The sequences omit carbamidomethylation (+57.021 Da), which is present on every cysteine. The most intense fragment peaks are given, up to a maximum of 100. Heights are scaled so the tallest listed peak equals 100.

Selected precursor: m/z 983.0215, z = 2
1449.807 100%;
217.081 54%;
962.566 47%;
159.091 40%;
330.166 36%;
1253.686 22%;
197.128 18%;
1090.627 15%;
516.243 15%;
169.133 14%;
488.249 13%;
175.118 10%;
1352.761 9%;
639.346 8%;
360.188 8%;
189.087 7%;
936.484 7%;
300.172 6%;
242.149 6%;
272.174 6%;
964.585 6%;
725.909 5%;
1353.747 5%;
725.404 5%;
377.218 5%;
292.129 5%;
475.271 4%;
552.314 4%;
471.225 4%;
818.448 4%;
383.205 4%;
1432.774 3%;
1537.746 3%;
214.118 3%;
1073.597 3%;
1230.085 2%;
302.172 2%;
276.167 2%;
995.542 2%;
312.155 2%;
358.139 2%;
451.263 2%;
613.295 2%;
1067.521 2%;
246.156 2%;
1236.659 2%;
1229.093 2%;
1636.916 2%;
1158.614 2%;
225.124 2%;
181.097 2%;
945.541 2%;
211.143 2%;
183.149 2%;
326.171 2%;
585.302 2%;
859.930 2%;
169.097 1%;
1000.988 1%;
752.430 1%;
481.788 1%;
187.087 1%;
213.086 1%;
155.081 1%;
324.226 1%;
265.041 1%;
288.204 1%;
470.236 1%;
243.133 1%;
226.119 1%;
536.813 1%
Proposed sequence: SELWPVYQPLISTYLR (90%)
Modified residues: none
Formula: C94H141N21O25
Calculated mass: 1964.0407 Da
Precursor mass error: -6.3 ppm
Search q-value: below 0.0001
Protein: D-isomer specific 2-hydroxyacid dehydrogenase family protein (SPO0415, Q5LWC7)
Position in protein: 11-26
Organism: Ruegeria pomeroyi
Measured neutral mass: 1964.028 Da
Peak labels: 159.091 is imm(W), 169.133 is internal PV-CO, 175.118 is y1, 183.149 is internal PL-CO, 189.087 is a2, 197.128 is internal PV, 211.143 is internal PL, 217.081 is b2, 225.124 is internal EL-H2O, 226.119 is internal QP, 243.133 is internal EL, 272.174 is internal LW-CO, 288.204 is y2, 292.129 is internal YQ, 300.172 is internal LW, 302.172 is a3, 312.155 is b3-H2O, 324.226 is internal PLI, 330.166 is b3, 383.205 is internal WPV, 451.263 is y3, 481.788 is y8^2, 488.249 is a4, 516.243 is b4, 536.813 is y9-H2O^2, 552.314 is y4, 585.302 is a5, 613.295 is b5, 639.346 is y5, 725.404 is y12^2, 725.909 is y12^2 13C, 752.430 is y6, 818.448 is y13^2, 945.541 is y8-NH3, 962.566 is y8, 1073.597 is y9-NH3, 1090.627 is y9, 1236.659 is y10-NH3, 1253.686 is y10, 1352.761 is y11, 1432.774 is y12-NH3, 1449.807 is y12

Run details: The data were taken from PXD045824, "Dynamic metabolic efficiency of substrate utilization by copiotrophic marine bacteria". Species in the dataset: Alteromonas macleodii and Ruegeria pomeroyi DSS-3. Two copiotrophic marine bacteria, Ruegeria pomeroyi DSS-3 and Alteromonas macleodii MIT1002, were grown in batch culture on glucose, acetate, or both at equal carbon equivalents. Growth, uptake, respiration and gene and protein expression were followed through the growth cycle to understand determinants of bacterial growth and carbon use efficiency. Proteomes of biological triplicates were measured by label-free LC-MS/MS. Conditions of this sample: strain: DSS-3; material: cells; medium: acetate. The proteins were cleaved with trypsin. MS used: Orbitrap Fusion.